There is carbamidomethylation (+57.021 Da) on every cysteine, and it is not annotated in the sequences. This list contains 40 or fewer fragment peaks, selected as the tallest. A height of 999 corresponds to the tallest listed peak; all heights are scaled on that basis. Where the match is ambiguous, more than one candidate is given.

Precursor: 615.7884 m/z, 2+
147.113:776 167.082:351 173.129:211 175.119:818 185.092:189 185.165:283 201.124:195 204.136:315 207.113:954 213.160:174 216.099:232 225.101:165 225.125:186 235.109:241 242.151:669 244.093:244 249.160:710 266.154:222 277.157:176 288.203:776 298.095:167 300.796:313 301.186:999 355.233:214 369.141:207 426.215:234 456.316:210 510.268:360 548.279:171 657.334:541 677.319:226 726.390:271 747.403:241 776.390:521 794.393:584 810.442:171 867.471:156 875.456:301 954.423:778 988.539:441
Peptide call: YICHFSFTR
Estimated probability: 99%
Modifications: only the fixed ones
Monoisotopic mass: 1229.5652 Da
Precursor mass error: -2.4 ppm
Explained intensity: 30%
Bond coverage: 5 of 8
Source protein: UDP-glucuronosyltransferase 1A5 (Ugt1a5, Q64638)
Position in protein: 219-227
Order not fixed by the main ion series: Y1-I2, S6-T8
Identified fragments:
- 175.119: y1
- 249.160: a2
- 277.157: b2
- 510.268: y4
- 657.334: y5
- 776.390: y6-18
- 794.393: y6
- 954.423: y7

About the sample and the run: Species sampled: Rattus norvegicus. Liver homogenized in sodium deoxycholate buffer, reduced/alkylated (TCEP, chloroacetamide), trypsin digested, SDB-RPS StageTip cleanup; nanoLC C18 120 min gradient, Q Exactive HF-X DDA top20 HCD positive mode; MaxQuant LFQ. Conditions of this sample: strain: Sprague-Dawley; material: liver; treatment: disulfiram; dose: 100 mg/kg body weight; medium: standard diet; time: 12 weeks. The protein sample was treated with trypsin for digestion. Tandem mass spectra were obtained by HCD.